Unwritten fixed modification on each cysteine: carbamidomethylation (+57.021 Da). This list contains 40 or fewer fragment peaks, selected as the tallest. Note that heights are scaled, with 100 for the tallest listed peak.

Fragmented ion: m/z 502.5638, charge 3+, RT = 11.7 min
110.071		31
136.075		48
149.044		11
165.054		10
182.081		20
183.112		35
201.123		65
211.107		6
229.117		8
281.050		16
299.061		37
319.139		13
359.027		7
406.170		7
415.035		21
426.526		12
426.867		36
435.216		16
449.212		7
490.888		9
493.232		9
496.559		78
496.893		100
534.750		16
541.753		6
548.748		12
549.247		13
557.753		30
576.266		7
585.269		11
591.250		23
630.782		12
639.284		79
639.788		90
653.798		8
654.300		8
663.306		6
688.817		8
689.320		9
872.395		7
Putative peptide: EVYERTHGQSHY
Estimated confidence: confident
Mods: none
Chemical formula: C65H92N20O22
Explained intensity: 74%
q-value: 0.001
Source protein: Protamine-2 (PRM2, P04554)
Organism: Homo sapiens
Precursor neutral mass: 1504.670 Da
Specificity: one end was not made by the enzyme
Assignments:
110.071 immonium H
136.075 immonium Y
182.081 y1
201.123 a2
211.107 b2-H2O
229.117 b2
319.139 y2
406.170 y3
426.526 y10+++
449.212 b7-H2O++
493.232 y8++
496.559 parent-H2O+++
496.893 parent-H2O+++ isotope
541.753 b9-H2O++
548.748 y9-H2O++
549.247 y9-H2O++ isotope
557.753 y9++
585.269 b10-H2O++
591.250 y5
639.284 y10++
639.788 y10++ isotope
653.798 b11-H2O++
654.300 b11-H2O++ isotope
688.817 y11++
689.320 y11++ isotope

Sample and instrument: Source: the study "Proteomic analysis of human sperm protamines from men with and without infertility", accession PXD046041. The origin of the sample is Homo sapiens. Sample conditions: material: sperm; extract: acid-extracted protamines, gel bands of protamine 1 and 2. Protein cleavage by chymotrypsin. Instrument | Orbitrap Fusion Lumos.